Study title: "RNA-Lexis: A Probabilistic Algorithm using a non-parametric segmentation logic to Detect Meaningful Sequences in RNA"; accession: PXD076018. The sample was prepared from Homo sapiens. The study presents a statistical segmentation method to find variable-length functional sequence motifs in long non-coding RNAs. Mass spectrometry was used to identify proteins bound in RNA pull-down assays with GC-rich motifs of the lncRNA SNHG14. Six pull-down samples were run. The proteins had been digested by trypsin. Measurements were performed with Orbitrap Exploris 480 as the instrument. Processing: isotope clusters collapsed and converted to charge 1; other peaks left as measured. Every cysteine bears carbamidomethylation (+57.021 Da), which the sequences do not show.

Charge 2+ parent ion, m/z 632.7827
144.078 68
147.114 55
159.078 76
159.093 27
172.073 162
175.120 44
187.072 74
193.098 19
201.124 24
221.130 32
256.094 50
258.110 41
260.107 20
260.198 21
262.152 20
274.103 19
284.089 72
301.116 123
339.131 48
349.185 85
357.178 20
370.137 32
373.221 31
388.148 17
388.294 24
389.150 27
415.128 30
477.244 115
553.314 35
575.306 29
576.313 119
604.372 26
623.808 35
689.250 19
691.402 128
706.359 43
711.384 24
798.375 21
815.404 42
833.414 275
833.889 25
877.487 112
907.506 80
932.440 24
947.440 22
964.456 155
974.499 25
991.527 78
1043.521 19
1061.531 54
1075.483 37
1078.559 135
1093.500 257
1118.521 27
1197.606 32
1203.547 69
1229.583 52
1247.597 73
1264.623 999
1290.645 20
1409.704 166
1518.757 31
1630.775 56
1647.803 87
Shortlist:
1. [Carbamyl]-QEMQEVQSSR (prob. 90%)
Calculated monoisotopic mass: 1263.5514 Da | Intensity explained: 34% | Backbone bonds with an ion: 8 of 9 | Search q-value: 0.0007 | Protein's organism: Homo sapiens | Precursor neutral mass: 1263.551 Da | Residues whose order the peaks leave open: Q4-E5
Labelled peaks: 175.120 y1, 262.152 y2, 349.185 y3, 477.244 y4, 576.313 y5, 833.414 y7, 964.456 y8, 1093.500 y9, 172.073 b1, 301.116 b2, 815.404 y7-H2O, 1075.483 y9-H2O, 284.089 b2-NH3, 415.128 b3-NH3, 144.078 a1, 357.178 int QEV, 389.150 int EMQ